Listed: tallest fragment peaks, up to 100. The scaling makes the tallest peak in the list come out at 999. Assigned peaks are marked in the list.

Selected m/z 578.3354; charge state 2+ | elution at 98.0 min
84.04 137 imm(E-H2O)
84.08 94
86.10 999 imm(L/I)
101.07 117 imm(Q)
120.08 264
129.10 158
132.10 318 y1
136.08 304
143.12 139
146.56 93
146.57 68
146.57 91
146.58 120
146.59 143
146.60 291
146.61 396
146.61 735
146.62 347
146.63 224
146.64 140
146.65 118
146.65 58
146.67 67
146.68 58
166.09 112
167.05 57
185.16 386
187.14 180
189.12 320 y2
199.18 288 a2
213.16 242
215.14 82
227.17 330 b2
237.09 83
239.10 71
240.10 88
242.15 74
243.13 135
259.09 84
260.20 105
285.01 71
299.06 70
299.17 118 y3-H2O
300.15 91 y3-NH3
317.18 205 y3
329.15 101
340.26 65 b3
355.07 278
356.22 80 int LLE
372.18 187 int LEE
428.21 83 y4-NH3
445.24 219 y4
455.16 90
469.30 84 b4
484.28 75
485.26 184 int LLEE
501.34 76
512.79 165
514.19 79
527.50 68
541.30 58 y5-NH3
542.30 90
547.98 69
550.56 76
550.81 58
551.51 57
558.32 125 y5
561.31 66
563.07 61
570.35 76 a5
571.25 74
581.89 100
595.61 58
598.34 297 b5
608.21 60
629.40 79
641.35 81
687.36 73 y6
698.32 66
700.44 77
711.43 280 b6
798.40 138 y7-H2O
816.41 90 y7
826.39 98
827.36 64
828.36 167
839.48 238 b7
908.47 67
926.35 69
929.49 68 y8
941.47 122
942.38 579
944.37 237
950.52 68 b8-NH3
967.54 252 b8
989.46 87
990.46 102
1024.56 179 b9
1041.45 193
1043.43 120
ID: ILLEELQQGL
Certainty: confident, 99%
Other candidates: n/a
Bonds covered: 8 of 9
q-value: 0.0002
Taxon: Homo sapiens
Precursor neutral mass: 1154.656 Da
Order not fixed by the main ion series: none

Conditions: The biological source of the sample is Homo sapiens. A protease was not used on the sample before the peptides were measured. For these measurements the instrument was Orbitrap Fusion and fragmentation was done by HCD.